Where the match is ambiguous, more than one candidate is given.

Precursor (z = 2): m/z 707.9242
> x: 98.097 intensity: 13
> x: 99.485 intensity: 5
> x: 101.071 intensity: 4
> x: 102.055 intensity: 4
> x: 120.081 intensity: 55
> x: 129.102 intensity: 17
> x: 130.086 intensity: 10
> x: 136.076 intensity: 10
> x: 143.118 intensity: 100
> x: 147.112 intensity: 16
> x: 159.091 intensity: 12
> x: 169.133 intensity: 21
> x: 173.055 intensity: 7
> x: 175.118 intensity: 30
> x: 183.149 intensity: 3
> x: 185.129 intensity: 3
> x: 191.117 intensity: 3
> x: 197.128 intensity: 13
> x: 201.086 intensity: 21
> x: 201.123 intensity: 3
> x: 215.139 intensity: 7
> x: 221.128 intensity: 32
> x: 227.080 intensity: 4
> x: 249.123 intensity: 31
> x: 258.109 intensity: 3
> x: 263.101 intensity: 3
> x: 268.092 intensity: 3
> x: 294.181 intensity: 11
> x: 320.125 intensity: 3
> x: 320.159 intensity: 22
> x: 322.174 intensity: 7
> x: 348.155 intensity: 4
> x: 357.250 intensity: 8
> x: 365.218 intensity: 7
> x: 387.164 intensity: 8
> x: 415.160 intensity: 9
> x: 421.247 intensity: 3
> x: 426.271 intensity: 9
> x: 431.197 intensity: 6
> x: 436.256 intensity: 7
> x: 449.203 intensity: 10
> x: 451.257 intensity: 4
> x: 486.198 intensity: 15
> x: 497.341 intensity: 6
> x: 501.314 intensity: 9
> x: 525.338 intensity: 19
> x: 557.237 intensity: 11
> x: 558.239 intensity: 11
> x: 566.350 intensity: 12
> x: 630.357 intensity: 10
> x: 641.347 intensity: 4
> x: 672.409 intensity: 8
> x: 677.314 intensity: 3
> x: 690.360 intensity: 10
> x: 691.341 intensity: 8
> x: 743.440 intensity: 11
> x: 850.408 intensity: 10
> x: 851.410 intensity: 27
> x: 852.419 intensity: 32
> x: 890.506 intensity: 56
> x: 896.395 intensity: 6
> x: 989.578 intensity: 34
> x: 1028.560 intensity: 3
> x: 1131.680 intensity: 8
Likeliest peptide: (fo)-GVLKVFLENVIR, probability 0.75; else GVLK(fo)VFLENVIR, probability 0.05
The peaks do not settle the modification site.
Protein match: Histone H4 (PTTT1_LOCUS54000, A0A8J9T7T8)
Location: 13-24
Organism: Phaeodactylum tricornutum
Observed mass: 1413.834 Da
Identified fragments under the best match:
> x: 98.097 intensity: 13 id: ?
> x: 99.485 intensity: 5 id: ?
> x: 101.071 intensity: 4 id: ?
> x: 102.055 intensity: 4 id: E immonium
> x: 120.081 intensity: 55 id: F immonium
> x: 129.102 intensity: 17 id: ?
> x: 130.086 intensity: 10 id: ?
> x: 136.076 intensity: 10 id: ?
> x: 143.118 intensity: 100 id: ?
> x: 147.112 intensity: 16 id: ?
> x: 159.091 intensity: 12 id: ?
> x: 169.133 intensity: 21 id: ?
> x: 173.055 intensity: 7 id: ?
> x: 175.118 intensity: 30 id: y1
> x: 183.149 intensity: 3 id: ?
> x: 185.129 intensity: 3 id: ?
> x: 191.117 intensity: 3 id: ?
> x: 197.128 intensity: 13 id: ?
> x: 201.086 intensity: 21 id: ?
> x: 201.123 intensity: 3 id: ?
> x: 215.139 intensity: 7 id: ?
> x: 221.128 intensity: 32 id: ?
> x: 227.080 intensity: 4 id: ?
> x: 249.123 intensity: 31 id: ?
> x: 258.109 intensity: 3 id: ?
> x: 263.101 intensity: 3 id: ?
> x: 268.092 intensity: 3 id: ?
> x: 294.181 intensity: 11 id: ?
> x: 320.125 intensity: 3 id: ?
> x: 320.159 intensity: 22 id: ?
> x: 322.174 intensity: 7 id: ?
> x: 348.155 intensity: 4 id: ?
> x: 357.250 intensity: 8 id: ?
> x: 365.218 intensity: 7 id: ?
> x: 387.164 intensity: 8 id: ?
> x: 415.160 intensity: 9 id: ?
> x: 421.247 intensity: 3 id: ?
> x: 426.271 intensity: 9 id: b4
> x: 431.197 intensity: 6 id: ?
> x: 436.256 intensity: 7 id: ?
> x: 449.203 intensity: 10 id: ?
> x: 451.257 intensity: 4 id: ?
> x: 486.198 intensity: 15 id: ?
> x: 497.341 intensity: 6 id: a5
> x: 501.314 intensity: 9 id: y4
> x: 525.338 intensity: 19 id: b5
> x: 557.237 intensity: 11 id: ?
> x: 558.239 intensity: 11 id: ?
> x: 566.350 intensity: 12 id: ?
> x: 630.357 intensity: 10 id: y5
> x: 641.347 intensity: 4 id: ?
> x: 672.409 intensity: 8 id: b6
> x: 677.314 intensity: 3 id: ?
> x: 690.360 intensity: 10 id: ?
> x: 691.341 intensity: 8 id: ?
> x: 743.440 intensity: 11 id: y6
> x: 850.408 intensity: 10 id: ?
> x: 851.410 intensity: 27 id: ?
> x: 852.419 intensity: 32 id: ?
> x: 890.506 intensity: 56 id: y7
> x: 896.395 intensity: 6 id: ?
> x: 989.578 intensity: 34 id: y8
> x: 1028.560 intensity: 3 id: ?
> x: 1131.680 intensity: 8 id: ?

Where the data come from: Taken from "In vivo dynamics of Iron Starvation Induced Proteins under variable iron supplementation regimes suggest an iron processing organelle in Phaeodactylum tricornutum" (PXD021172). Origin (species): Phaeodactylum tricornutum. The sample: material: cells. Cleavage enzyme: trypsin. Which instrument? Q Exactive Plus.